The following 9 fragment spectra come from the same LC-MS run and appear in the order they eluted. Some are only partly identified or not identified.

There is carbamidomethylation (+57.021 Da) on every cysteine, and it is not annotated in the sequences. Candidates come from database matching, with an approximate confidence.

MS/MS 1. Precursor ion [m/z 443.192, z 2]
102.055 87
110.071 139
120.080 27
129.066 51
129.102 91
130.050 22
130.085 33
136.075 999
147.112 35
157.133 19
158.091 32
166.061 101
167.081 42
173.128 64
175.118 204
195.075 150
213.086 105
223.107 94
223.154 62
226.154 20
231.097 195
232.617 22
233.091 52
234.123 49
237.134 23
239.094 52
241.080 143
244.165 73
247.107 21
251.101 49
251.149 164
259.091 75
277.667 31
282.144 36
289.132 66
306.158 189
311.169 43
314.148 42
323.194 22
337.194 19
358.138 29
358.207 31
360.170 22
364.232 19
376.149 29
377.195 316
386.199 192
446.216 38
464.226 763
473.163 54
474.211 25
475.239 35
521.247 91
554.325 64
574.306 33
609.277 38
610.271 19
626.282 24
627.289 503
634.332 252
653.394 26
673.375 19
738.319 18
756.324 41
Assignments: 102.055: a1, 136.075: immonium Y, 158.091: y1-NH3, 175.118: y1, 223.107: int. YS-CO, 231.097: a2, 232.617: y4++, 233.091: int. YS-H2O, 241.080: b2-H2O, 251.101: int. YS, 259.091: b2, 289.132: y2-NH3, 306.158: y2, 314.148: y5++, 360.170: y3-NH3, 377.195: y3, 446.216: y4-H2O, 464.226: y4, 609.277: y5-H2O, 627.289: y5, 738.319: y6-H2O, 756.324: y6
Likeliest peptide: EEYSAMR 99%
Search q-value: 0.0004

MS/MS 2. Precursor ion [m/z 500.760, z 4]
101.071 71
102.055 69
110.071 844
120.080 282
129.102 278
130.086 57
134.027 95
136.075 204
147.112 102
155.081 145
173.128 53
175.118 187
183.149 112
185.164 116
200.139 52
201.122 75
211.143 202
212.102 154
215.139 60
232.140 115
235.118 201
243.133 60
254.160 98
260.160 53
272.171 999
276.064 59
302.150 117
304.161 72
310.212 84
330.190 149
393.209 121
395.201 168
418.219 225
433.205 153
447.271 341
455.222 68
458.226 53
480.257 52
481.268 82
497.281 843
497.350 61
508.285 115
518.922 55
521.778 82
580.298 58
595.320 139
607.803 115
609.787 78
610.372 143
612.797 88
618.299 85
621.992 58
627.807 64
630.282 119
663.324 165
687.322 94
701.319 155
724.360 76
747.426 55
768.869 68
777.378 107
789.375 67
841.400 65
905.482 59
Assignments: 101.071: immonium Q, 110.071: immonium H, 235.118: b2, 310.212: int. PLV, 330.190: b3-H2O, 447.271: b4, 480.257: y4-NH3, 497.281: y4, 521.778: y9++, 607.803: y11++, 610.372: y5, 618.299: b12-H2O++, 663.324: y12-NH3++, 687.322: b13-NH3++, 747.426: y6, 768.869: y14-NH3++, 777.378: y14++
Likeliest peptide: HPLVPNQGDHSAHLPRPQ 90%
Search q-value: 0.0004

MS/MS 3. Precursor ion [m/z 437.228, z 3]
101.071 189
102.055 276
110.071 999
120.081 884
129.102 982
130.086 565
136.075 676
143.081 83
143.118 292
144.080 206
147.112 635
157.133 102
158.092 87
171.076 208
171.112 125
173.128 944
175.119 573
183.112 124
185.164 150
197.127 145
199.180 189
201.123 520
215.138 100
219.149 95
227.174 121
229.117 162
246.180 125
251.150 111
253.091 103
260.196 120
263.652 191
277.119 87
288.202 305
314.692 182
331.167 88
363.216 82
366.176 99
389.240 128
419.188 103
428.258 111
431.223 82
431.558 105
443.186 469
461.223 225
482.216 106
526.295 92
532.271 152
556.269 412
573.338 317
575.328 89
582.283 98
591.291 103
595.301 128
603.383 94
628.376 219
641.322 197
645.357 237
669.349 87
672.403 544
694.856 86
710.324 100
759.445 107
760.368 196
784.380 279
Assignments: 102.055: immonium E, 110.071: immonium H, 129.102: y1-H2O, 130.086: y1-NH3, 147.112: y1, 263.652: y4++, 366.176: int. LDH, 389.240: y3, 431.223: precursor-H2O+++, 431.558: precursor-NH3+++, 443.186: b3, 461.223: b7++, 526.295: y4, 556.269: b4, 582.283: b9++, 641.322: y5, 669.349: b5, 784.380: b6
Likeliest peptide: [Formyl]-REELLDHLEK 55%

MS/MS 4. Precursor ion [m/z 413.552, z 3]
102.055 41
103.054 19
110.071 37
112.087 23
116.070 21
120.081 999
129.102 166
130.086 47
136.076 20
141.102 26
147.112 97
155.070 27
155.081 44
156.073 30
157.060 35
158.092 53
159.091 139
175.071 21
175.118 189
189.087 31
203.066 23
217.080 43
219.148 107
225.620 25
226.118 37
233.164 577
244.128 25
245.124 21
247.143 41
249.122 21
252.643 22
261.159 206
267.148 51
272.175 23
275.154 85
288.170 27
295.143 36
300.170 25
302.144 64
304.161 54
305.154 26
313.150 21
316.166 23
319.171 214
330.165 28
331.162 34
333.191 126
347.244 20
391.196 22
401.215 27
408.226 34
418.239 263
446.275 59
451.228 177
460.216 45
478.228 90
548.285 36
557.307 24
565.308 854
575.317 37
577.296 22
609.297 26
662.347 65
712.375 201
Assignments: 102.055: immonium E, 120.081: immonium F, 129.102: y1-H2O, 130.086: y1-NH3, 147.112: y1, 159.091: immonium W, 175.071: a2, 203.066: b2, 313.150: b3-H2O, 316.166: y2-NH3, 330.165: int. SEL, 331.162: b3, 333.191: y2, 391.196: int. DKF, 446.275: y3, 460.216: b4-H2O, 478.228: b4, 557.307: y4-H2O, 575.317: y4, 577.296: b5, 662.347: y5
Likeliest peptide: SDKFVSELWK 99%
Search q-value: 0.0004

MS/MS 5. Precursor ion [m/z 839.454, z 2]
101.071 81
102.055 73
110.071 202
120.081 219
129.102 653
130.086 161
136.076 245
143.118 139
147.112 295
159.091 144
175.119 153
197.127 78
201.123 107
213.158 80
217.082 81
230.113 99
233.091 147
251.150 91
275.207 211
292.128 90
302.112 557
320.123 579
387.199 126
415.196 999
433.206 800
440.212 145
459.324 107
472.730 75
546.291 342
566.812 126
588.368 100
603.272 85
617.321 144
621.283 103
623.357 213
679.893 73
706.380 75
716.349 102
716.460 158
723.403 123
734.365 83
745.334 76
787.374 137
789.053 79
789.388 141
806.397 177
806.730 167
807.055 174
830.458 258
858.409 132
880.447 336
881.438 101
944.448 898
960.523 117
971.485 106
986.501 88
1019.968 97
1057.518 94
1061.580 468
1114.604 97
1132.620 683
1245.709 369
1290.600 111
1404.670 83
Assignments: 102.055: immonium E, 120.081: immonium F, 129.102: y1-H2O, 130.086: y1-NH3, 147.112: y1, 201.123: int. SL, 233.091: b2, 275.207: y2, 292.128: a3, 302.112: b3-H2O, 320.123: b3, 415.196: b4-H2O, 433.206: b4, 459.324: y4, 546.291: b5, 566.812: y10++, 588.368: y5, 617.321: b6, 623.357: y11++, 679.893: y12++, 716.460: y6, 723.403: y13++, 830.458: precursor-H2O++, 944.448: b9-H2O, 960.523: y8, 1061.580: y9, 1114.604: y10-H2O, 1132.620: y10, 1245.709: y11, 1290.600: b12
Likeliest peptide: [Formyl]-GFSLLATEDKEALKK 90%
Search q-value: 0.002

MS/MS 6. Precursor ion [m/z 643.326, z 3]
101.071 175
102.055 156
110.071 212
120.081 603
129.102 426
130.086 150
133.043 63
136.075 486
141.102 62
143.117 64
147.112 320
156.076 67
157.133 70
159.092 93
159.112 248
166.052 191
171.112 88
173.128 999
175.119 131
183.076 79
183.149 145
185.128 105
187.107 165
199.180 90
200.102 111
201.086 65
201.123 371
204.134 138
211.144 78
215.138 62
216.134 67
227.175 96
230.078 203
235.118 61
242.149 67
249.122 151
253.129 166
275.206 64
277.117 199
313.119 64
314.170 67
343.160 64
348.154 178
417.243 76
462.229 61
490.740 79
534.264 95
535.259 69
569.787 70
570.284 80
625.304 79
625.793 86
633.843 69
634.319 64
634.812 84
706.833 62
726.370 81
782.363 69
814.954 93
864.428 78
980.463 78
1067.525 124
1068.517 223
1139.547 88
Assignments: 102.055: immonium E, 110.071: immonium H, 120.081: immonium F, 129.102: y1-H2O, 130.086: y1-NH3, 133.043: immonium C(cam), 147.112: y1, 173.128: a2, 201.123: b2, 314.170: int. EAL, 348.154: int. FEA, 534.264: y9++, 569.787: y10++, 570.284: y10++ isotope, 625.304: y11-H2O++, 625.793: y11-NH3++, 634.319: y11++, 726.370: y13++, 782.363: y14-NH3++, 864.428: y15++, 1067.525: y9
Likeliest peptide: TVFEALQ[Deamidated]APACHENLVK 55%; else TVFEALQAPACHEN[Deamidated]LVK 20%

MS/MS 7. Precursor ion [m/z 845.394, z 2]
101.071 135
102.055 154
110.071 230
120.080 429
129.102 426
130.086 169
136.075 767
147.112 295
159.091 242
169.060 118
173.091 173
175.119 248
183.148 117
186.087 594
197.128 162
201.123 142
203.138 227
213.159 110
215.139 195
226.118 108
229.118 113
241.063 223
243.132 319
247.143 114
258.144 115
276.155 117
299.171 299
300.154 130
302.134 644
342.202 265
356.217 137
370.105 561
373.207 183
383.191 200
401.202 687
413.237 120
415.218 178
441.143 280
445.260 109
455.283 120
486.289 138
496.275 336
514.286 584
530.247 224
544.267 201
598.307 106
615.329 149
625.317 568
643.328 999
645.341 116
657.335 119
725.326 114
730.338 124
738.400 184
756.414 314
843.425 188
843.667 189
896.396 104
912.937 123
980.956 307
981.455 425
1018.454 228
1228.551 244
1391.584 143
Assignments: 101.071: immonium Q, 102.055: immonium E, 120.080: immonium F, 129.102: y1-H2O, 130.086: y1-NH3, 136.075: immonium Y, 147.112: y1, 169.060: b2-NH3, 186.087: b2, 258.144: y2-H2O, 276.155: y2, 299.171: b3, 1228.551: y11
Likeliest peptide: GQLYGDQASFFEAEK 70%

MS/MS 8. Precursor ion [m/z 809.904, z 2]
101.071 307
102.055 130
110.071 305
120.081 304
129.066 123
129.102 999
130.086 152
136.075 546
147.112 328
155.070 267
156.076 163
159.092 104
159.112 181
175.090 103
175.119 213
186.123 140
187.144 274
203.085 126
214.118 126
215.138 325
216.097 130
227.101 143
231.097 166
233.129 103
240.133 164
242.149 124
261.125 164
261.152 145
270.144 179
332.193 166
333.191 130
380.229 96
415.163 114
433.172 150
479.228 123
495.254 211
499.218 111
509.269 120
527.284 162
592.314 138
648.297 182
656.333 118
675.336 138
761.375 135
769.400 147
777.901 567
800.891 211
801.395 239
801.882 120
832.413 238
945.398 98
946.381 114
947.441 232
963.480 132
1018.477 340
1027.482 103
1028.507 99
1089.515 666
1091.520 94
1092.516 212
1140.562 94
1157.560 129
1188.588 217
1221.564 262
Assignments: 101.071: immonium Q, 102.055: immonium E, 129.102: y1-H2O, 130.086: y1-NH3, 147.112: y1, 242.149: a2, 261.152: y2, 270.144: b2, 332.193: y3, 380.229: b3-H2O, 479.228: y4, 509.269: b4-H2O, 527.284: b4, 592.314: y5, 656.333: b5, 675.336: y11++, 777.901: precursor-CH4SO++, 800.891: precursor-H2O++, 801.395: precursor-NH3++, 963.480: y8, 1027.482: b8, 1092.516: y9, 1140.562: b9, 1157.560: y10-CH4SO, 1221.564: y10
Likeliest peptide: [Formyl]-IQKEEEEILM[Oxidation]ANK 85%
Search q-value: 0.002

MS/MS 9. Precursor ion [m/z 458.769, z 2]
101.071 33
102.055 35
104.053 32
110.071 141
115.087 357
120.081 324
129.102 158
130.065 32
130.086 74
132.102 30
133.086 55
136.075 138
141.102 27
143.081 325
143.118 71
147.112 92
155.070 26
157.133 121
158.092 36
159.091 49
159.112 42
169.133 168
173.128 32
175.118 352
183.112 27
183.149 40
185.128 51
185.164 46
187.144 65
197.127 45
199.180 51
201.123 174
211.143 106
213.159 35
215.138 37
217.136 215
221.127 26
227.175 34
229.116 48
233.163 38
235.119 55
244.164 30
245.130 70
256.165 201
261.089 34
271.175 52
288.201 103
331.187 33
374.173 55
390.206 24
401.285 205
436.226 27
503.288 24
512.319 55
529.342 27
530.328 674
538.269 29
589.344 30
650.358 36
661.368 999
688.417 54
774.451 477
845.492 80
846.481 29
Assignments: 102.055: immonium E, 104.053: immonium M, 115.087: a2, 143.081: b2, 157.133: int. AL-CO, 158.092: y1-NH3, 175.118: y1, 185.128: int. AL, 199.180: int. LL-CO, 217.136: int. LM-CO, 227.175: int. LL, 245.130: int. LM, 256.165: b3, 261.089: int. ME, 271.175: y2-NH3, 288.201: y2, 331.187: y5++, 374.173: int. LME, 401.285: y3, 512.319: y4-H2O, 530.328: y4, 661.368: y5, 774.451: y6, 845.492: y7
Likeliest peptide: AALMELLR 99%
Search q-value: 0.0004

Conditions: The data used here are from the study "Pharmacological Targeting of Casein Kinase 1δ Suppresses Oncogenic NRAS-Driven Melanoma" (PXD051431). Species of origin: Homo sapiens. The sample: material: cells; treatment: bait: FLAG-S-USP46; extract: tandem affinity purification (anti-FLAG then S-protein). The digesting enzyme was trypsin. Spectra from Q Exactive, fragmentation method HCD.